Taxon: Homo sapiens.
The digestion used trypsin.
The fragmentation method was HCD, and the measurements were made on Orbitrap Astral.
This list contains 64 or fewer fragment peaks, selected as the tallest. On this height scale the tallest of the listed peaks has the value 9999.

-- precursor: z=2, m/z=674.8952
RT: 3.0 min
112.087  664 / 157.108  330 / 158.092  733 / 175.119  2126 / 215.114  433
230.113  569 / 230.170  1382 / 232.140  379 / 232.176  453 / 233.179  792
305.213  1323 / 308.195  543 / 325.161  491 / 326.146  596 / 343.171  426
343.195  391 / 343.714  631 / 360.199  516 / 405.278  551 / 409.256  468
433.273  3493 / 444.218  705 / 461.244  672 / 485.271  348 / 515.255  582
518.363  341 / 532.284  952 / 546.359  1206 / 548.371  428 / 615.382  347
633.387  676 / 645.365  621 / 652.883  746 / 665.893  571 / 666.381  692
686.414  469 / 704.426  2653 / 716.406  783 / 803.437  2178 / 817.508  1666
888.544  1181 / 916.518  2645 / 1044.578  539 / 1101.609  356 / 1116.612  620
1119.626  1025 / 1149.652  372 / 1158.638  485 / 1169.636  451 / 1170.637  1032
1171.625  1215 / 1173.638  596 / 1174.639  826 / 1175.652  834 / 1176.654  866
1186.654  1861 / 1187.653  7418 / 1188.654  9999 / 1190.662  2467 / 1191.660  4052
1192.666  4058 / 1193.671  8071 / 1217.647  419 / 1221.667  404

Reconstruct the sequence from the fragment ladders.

Charge 2+ and m/z 674.8952 put the neutral mass of the precursor at 1347.776 Da.

y series read C-terminus first; origin at water plus a proton (19.018):
y1 175.119: +156.101 = R
y2 232.140: +57.021 = G
y3 360.199: +128.059 = Q
y4 461.244: +101.045 = T
y5 532.284: +71.040 = A
y6 645.365: +113.081 = L/I
y7 716.406: +71.041 = A
y8 803.437: +87.031 = S
y9 916.518: +113.081 = L/I
Subtracting the last y ion from MH+: 432.27 = Q with the terminal +304.21

b ladder (N-terminus first), start = proton (1.007):
b1 433.273: +432.266 = Q with the terminal +304.21
b2 546.359: +113.086 = L/I
b3 633.387: +87.028 = S
b4 704.426: +71.039 = A
b5 817.508: +113.082 = L/I
b6 888.544: +71.036 = A

Peptide matched to the spectrum: [TMTpro]-QISAIATQGR, computed mass 1347.780 Da. Telling L from I takes more than these masses.

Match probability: 0.99
Ion assignments:
mz,ion
175.119,y1
232.140,y2
360.199,y3
461.244,y4
532.284,y5
645.365,y6
716.406,y7
803.437,y8
916.518,y9
433.273,b1
546.359,b2
633.387,b3
704.426,b4
817.508,b5
888.544,b6
157.108,y1-H2O
158.092,y1-NH3
215.114,y2-NH3
343.171,y3-NH3
444.218,y4-NH3
515.255,y5-NH3
615.382,b3-H2O
686.414,b4-H2O
405.278,a1
518.363,a2
665.893,parent-H2O++
666.381,parent-NH3++
343.195,internal SAIA
112.087,immonium R-NH3
305.213,tag ion